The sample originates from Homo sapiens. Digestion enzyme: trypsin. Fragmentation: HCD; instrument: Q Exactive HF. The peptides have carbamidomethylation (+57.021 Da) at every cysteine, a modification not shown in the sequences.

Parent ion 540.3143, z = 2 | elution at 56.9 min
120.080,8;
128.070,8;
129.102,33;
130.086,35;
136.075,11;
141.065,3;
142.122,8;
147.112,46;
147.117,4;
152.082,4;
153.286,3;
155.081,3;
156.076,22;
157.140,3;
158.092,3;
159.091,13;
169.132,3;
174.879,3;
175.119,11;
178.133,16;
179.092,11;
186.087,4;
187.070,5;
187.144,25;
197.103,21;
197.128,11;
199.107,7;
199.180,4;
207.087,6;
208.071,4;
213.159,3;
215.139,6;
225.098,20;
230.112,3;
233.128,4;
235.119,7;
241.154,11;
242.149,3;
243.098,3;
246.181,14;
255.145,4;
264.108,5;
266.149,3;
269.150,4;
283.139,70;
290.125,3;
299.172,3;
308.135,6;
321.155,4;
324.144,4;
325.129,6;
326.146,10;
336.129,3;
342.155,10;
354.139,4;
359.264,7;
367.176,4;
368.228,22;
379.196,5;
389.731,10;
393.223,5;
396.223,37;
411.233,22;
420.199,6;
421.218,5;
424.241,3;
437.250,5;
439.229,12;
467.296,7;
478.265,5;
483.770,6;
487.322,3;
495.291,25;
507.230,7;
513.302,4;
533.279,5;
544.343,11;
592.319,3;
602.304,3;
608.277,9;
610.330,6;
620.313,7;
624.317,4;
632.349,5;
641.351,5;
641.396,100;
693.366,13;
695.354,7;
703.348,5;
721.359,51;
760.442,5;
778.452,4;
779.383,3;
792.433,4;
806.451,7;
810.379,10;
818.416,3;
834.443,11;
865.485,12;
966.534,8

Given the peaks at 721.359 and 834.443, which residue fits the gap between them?
Taking the difference yields 113.084, in agreement with leucine or isoleucine (L/I), residue mass 113.084.

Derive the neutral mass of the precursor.
1078.614 Da, i.e. (m/z − 1.00728) × 2.

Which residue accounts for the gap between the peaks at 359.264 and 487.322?
Observed 128.058, residue mass 128.059, matched to glutamine (Q).

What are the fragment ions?
129.10 [y1-H2O]; 130.09 [y1-NH3]; 147.11 [y1]; 187.14 [a2]; 197.13 [b2-H2O]; 215.14 [b2]; 246.18 [y2]; 283.14 [int. PGQ]; 299.17 [int. GQI]; 308.14 [int. TSH-H2O]; 326.15 [int. TSH]; 359.26 [y3]; 389.73 [y7(2+)]; 396.22 [int. PGQI]; 411.23 [a4]; 420.20 [int. HPGQ]; 421.22 [b4-H2O]; 424.24 [y8-H2O(2+)]; 439.23 [b4]; 483.77 [y9(2+)]; 487.32 [y4]; 495.29 [int. PGQIV]; 544.34 [y5]; 641.40 [y6]; 693.37 [a7]; 703.35 [b7-H2O]; 721.36 [b7]; 778.45 [y7]; 806.45 [a8]; 834.44 [b8]; 865.49 [y8]; 966.53 [y9]

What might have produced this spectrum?
ITSHPGQIVK
How sure: high
Alternative assignments: n/a

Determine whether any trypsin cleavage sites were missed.
Zero missed sites.

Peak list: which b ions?
b2, b4, b7 and b8.

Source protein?
DnaJ homolog subfamily A member 1 (DNAJA1, P31689), residues 287 to 296.

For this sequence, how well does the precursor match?
Using the theoretical m/z of 540.3140, one obtains an error of +0.5 ppm.